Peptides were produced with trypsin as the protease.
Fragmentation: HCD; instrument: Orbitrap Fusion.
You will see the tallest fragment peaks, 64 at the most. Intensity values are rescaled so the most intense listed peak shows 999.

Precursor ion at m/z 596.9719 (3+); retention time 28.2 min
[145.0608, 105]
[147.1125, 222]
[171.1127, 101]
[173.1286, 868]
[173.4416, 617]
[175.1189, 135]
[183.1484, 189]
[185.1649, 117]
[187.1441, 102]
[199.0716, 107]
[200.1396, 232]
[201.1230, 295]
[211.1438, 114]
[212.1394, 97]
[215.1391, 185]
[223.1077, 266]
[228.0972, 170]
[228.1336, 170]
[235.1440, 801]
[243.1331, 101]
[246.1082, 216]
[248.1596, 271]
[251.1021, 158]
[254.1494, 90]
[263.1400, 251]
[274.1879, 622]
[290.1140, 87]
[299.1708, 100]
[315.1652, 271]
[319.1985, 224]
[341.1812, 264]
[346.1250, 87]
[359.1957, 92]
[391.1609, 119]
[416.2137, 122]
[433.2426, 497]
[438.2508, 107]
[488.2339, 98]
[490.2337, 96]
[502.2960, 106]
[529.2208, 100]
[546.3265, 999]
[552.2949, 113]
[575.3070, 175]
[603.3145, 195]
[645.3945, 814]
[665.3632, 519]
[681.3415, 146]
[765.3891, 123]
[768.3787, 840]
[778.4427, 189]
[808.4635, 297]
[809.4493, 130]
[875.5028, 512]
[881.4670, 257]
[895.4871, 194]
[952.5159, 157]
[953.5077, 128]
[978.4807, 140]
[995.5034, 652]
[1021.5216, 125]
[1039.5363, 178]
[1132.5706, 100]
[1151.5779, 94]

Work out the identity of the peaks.
y(1) = 147.11, internal SGT-H2O = 228.10, a(2) = 235.14, internal SGT = 246.11, y(2) = 248.16, b(2) = 263.14, internal LNA = 299.17, y(3) = 319.20, internal SGTL = 359.20, y(4)-NH3 = 416.21, y(4) = 433.24, b(5)-H2O = 490.23, y(5) = 546.33, b(6)-H2O = 603.31, y(6) = 645.39, y(7) = 808.46, y(8) = 895.49, y(9) = 952.52, y(10)-H2O = 1021.52, y(10) = 1039.54, y(11)-NH3 = 1151.58

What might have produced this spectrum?
VYSGTLESGSYVLNATK (99%)

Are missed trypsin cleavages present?
None were missed.

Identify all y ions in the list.
y1, y2, y3, y4, y5, y6, y7, y8, y9 and y10.

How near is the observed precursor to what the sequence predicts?
The calculated m/z equals 596.9720; accordingly, the error equals -0.2 ppm.